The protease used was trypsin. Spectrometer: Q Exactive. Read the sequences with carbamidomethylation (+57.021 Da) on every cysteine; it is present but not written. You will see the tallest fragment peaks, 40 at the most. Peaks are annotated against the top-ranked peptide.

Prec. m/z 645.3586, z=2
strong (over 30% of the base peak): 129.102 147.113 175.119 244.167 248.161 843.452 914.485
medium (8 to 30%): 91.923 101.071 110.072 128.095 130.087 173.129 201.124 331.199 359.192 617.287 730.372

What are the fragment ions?
Imm-Q: 101.071
y1-H2O: 129.102
y1-NH3: 130.087
y1: 147.113
y2: 248.161
y3-NH3: 359.192
b5: 617.287
b6: 730.372
b7: 843.452
b8: 914.485

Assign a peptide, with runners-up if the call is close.
1. TRTEELIAQTK, 0.99

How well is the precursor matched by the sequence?
With a calculated m/z of 645.3566, the error comes to +3.1 ppm.

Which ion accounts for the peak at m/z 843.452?
m/z 843.452 is assigned as b7, that is, the first 7 residues (TRTEELI), charge 1+.